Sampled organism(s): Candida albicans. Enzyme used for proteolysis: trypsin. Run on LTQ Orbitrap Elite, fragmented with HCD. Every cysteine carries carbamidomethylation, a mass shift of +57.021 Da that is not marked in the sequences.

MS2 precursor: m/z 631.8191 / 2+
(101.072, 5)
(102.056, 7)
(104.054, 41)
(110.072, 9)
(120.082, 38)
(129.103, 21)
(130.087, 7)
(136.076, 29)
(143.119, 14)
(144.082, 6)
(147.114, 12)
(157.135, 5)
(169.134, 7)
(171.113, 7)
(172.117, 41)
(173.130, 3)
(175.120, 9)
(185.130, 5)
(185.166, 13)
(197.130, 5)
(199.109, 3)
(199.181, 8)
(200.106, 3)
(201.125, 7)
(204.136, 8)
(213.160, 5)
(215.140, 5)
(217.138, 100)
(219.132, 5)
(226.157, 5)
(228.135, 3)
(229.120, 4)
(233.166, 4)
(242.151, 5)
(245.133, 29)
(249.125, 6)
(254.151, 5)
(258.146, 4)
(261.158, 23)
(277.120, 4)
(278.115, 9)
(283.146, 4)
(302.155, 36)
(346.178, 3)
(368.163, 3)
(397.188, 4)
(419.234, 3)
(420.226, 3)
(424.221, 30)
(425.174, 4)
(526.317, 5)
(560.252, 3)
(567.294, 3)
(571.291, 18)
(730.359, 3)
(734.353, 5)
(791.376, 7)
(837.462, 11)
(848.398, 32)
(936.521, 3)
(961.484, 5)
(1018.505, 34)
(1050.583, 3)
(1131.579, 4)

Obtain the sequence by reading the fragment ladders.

Since the precursor at m/z 631.8191 has charge 2+, its neutral mass is 1261.624 Da.

Take water plus a proton (19.018) as the start and read the y series from the C-terminus:
y1 147.114: +128.096 = K
y2 204.136: +57.022 = G
y3 261.158: +57.022 = G
y4 424.221: +163.063 = Y
y5 571.291: +147.070 = F
y6 734.353: +163.062 = Y
y7 791.376: +57.023 = G
y8 848.398: +57.022 = G
y9 961.484: +113.086 = L/I
y10 1018.505: +57.021 = G
y11 1131.579: +113.074 = L/I
MH+ - last y ion: 131.05 = M

b-ion series, N-terminus onward, starting at 1.007 (a proton):
b2 245.133: +244.126 = a mass that would fit F + P, or L/I + M
b3 302.155: +57.022 = G

The match is the peptide MLGLGGYFYGGK. Its calculated mass is 1261.617 Da. The masses do not tell L from I, so that choice is not read from the ladders.

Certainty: near certain
Fragment ions: 104.054 = immonium M, 120.082 = immonium F, 129.103 = y1-H2O, 130.087 = y1-NH3, 136.076 = immonium Y, 143.119 = internal-LG-CO, 147.114 = y1, 171.113 = internal-LG, 204.136 = y2, 217.138 = a2, 228.135 = internal-GLG, 245.133 = b2, 261.158 = y3, 278.115 = internal-GGY, 302.155 = b3, 368.163 = internal-GYF, 424.221 = y4, 571.291 = y5, 734.353 = y6, 791.376 = y7, 848.398 = y8, 961.484 = y9, 1018.505 = y10, 1131.579 = y11